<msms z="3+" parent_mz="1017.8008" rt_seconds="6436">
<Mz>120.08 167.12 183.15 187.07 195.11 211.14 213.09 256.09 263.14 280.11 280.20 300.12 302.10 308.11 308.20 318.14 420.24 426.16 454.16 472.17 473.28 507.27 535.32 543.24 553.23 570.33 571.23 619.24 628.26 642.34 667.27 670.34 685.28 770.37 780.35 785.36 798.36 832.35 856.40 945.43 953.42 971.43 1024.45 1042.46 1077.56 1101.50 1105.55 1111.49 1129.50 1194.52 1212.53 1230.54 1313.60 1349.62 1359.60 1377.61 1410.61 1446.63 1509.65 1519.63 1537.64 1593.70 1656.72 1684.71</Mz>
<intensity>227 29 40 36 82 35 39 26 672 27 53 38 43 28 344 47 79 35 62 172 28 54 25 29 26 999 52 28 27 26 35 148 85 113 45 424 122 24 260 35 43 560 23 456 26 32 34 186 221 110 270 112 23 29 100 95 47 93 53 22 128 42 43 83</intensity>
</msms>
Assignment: [+304.2071]-DSYDADASTFC[+57.0215]FPDSGDVGGLPPLPF - secure
PTMs: a TMTpro tag on the N-terminus and carbamidomethylation on C11
Formula: C131[13C]7H196N28[15N]2O46S
Error: -0.3 ppm
Matched intensity: 84%
Backbone bonds with an ion: 15 of 25
Stretches of unproven order: P13-L21, P23-L24, P25-F26
Assignments: 263.14 is y2, 473.28 is y4, 570.33 is y5, 420.24 is b1, 507.27 is b2, 670.34 is b3, 785.36 is b4, 856.40 is b5, 971.43 is b6, 1042.46 is b7, 1129.50 is b8, 1230.54 is b9, 1377.61 is b10, 1537.64 is b11, 1684.71 is b12, 953.42 is b6-H2O, 1024.45 is b7-H2O, 1111.49 is b8-H2O, 1212.53 is b9-H2O, 1359.60 is b10-H2O, 1519.63 is b11-H2O, 642.34 is a3, 1101.50 is a8, 1349.62 is a10, 1509.65 is a11, 1656.72 is a12, 167.12 is int(PP-CO), 183.15 is int(LP-CO), 187.07 is int(DA), 195.11 is int(PP), 211.14 is int(LP), 213.09 is int(PD), 280.11 is int(FC[+57.0215]-CO), 300.12 is int(PDS), 302.10 is int(DAD), 308.11 is int(FC[+57.0215]), 308.20 is int(LPP), 472.17 is int(PDSGD), 571.23 is int(PDSGDV), 120.08 is immonium F

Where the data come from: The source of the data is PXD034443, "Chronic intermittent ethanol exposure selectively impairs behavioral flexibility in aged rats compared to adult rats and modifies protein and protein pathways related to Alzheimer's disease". Sample origin: Rattus norvegicus. Hippocampus homogenized in 8 M urea/HEPES by sonication, reduced with TCEP, alkylated with iodoacetamide, trypsin digested; TMTpro labelled, fractionated, phosphopeptides enriched for phospho runs; analysed on Q Exactive HF. The sample: material: hippocampus; time: aged (70 weeks old at start); tmt mix: ethanol gavage and water gavage rats; fraction: 18. Digest: trypsin. Run on Q Exactive HF.